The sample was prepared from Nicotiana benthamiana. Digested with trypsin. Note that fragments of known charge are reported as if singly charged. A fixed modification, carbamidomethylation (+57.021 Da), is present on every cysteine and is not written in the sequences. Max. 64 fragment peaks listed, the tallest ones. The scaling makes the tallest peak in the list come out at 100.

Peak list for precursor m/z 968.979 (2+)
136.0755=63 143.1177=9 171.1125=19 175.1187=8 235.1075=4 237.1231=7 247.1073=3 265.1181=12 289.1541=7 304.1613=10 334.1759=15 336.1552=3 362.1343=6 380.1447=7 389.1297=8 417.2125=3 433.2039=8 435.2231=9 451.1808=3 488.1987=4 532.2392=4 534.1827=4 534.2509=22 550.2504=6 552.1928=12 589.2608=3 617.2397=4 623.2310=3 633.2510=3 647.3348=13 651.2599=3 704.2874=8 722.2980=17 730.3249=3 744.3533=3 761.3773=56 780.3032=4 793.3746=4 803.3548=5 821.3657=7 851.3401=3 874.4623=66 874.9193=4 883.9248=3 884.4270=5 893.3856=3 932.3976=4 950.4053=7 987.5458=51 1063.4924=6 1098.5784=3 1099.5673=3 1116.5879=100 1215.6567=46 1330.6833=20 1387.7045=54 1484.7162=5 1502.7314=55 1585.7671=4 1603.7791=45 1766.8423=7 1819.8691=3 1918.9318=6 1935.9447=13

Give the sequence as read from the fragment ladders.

The 2+ precursor ion, m/z 968.979, has neutral mass 1935.943 Da.

y series, C-terminal end first, starting from the mass of water plus a proton (19.018):
y1 175.1187: +156.1009 = R
y2 304.1613: +129.0426 = E
y3 433.2039: +129.0426 = E
y4 534.2509: +101.0470 = T
y5 647.3348: +113.0839 = L/I
y6 761.3773: +114.0425 = N
y7 874.4623: +113.0850 = L/I
y8 987.5458: +113.0835 = L/I
y9 1116.5879: +129.0421 = E
y10 1215.6567: +99.0688 = V
y11 1330.6833: +115.0266 = D
y12 1387.7045: +57.0212 = G
y13 1502.7314: +115.0269 = D
y14 1603.7791: +101.0477 = T
y15 1766.8423: +163.0632 = Y
From the end of the y ladder to the whole peptide (MH+): 170.11 = possibly A + V, or G + L/I (order not shown)

b ladder, read from the N-terminal end, beginning with a proton (1.007):
b2 171.1125: +170.1052 = possibly A + V, or G + L/I (order not shown)
b3 334.1759: +163.0634 = Y
b4 435.2231: +101.0472 = T
b5 550.2504: +115.0273 = D
b7 722.2980: +172.0476 = possibly D + G (order not shown)
b8 821.3657: +99.0677 = V
b9 950.4053: +129.0396 = E
b10 1063.4924: +113.0871 = L/I

Sequence with mass gaps: [170.1052 Da]YTDGDVELLNLTEER. Read L as L or I.

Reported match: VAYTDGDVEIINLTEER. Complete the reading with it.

170.1052 Da is VA, whose residues add up to 170.106.
Total: 1935.943 Da calculated, 1935.943 Da from the precursor.

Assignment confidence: 0.99
Peak annotations:
y1 175.1187
y2 304.1613
y3 433.2039
y4 534.2509
y5 647.3348
y6 761.3773
y7 874.4623
y8 987.5458
y9 1116.5879
y10 1215.6567
y11 1330.6833
y12 1387.7045
y13 1502.7314
y14 1603.7791
y15 1766.8423
y15(2+) 883.9248
b2 171.1125
b3 334.1759
b4 435.2231
b5 550.2504
b7 722.2980
b8 821.3657
b9 950.4053
b10 1063.4924
y6-NH3 744.3533
y9-H2O 1098.5784
y9-NH3 1099.5673
y13-H2O 1484.7162
y14-H2O 1585.7671
y15-H2O(2+) 874.9193
y16-H2O 1819.8691
b4-H2O 417.2125
b5-H2O 532.2392
b6-H2O 589.2608
b7-H2O 704.2874
b8-H2O 803.3548
b9-H2O 932.3976
a2 143.1177
a8 793.3746
int. AY 235.1075
int. YT-CO 237.1231
int. YT-H2O 247.1073
int. YT 265.1181
int. AYT 336.1552
int. YTD-H2O 362.1343
int. YTD 380.1447
int. TDGD 389.1297
int. AYTD 451.1808
imm Y 136.0755
y15(2+) 13C 884.4270